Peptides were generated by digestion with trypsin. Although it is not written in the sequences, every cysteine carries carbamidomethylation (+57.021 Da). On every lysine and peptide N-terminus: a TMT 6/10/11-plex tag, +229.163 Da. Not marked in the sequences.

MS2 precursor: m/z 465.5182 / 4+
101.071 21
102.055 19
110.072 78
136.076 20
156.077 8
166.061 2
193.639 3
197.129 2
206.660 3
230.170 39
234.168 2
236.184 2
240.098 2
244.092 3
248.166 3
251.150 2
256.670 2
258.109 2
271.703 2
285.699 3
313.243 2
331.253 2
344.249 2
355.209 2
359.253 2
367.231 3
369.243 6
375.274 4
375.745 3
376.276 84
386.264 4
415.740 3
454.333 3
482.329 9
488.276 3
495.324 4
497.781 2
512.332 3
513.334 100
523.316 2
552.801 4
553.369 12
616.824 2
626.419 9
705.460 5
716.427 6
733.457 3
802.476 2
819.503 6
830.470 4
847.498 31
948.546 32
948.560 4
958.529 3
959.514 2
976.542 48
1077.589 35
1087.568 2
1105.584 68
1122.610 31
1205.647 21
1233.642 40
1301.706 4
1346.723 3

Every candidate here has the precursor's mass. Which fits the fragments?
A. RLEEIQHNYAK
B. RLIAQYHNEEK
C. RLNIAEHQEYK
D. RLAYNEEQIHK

Final answer: D, RLAYNEEQIHK. Looking at matched b and y ions, we get 3 for A, 3 for B, 4 for C and 12 for D.

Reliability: 99%
Identified fragments: 513.33 y(2) | 376.28 y(1) | 110.07 imm(H) | 1105.58 b(7) | 976.54 b(6) | 1233.64 b(8) | 230.17 tag ion | 1077.59 a(7) | 948.55 a(6) | 847.50 b(5) | 101.07 imm(Q) | 1205.65 a(8) | 136.08 imm(Y) | 102.06 imm(E) | 553.37 b(3)-NH3 | 626.42 y(3) | 482.33 b(2)-NH3 | 819.50 a(5) | 716.43 b(4)-NH3 | 705.46 a(4) | 830.47 b(5)-NH3 | 495.32 y(2)-H2O | 367.23 b(4)²⁺ | 244.09 NE internal | 193.64 b(1)²⁺ | 733.46 b(4) | 415.74 b(5)-NH3²⁺ | 958.53 b(6)-H2O | 285.70 b(3)²⁺ | 1346.72 b(9) | 258.11 EQ internal | 240.10 EQ-H2O internal | 1087.57 b(7)-H2O | 959.51 b(6)-NH3 | 251.15 IH internal | 497.78 y(6)-H2O²⁺